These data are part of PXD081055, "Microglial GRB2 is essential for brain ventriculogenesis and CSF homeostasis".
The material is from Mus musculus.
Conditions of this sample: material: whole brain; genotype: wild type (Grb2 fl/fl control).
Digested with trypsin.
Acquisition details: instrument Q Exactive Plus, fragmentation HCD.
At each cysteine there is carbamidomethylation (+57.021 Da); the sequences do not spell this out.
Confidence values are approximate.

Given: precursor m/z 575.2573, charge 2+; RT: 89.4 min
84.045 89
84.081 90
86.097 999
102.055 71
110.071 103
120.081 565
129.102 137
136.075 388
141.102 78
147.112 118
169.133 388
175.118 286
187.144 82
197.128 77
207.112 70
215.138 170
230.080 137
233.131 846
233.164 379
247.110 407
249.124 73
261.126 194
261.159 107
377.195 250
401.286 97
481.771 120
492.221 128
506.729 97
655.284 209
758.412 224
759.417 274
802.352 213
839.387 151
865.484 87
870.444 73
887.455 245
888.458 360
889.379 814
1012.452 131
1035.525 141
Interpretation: M(ox)ISFYDMAR
Chance of being right: 99%
Calculated mass: 1148.4995 Da
From protein: V-type proton ATPase catalytic subunit A (Atp6v1a, P50516)
Location: 544-552
Measured neutral mass: 1148.500 Da
Peak annotations:
mz,ion
86.097,L/I immonium
120.081,F immonium
136.075,Y immonium
175.118,y1
197.128,b2-CH4SO
233.131,a2
261.126,b2
377.195,y3
492.221,y4
655.284,y5
802.352,y6
889.379,y7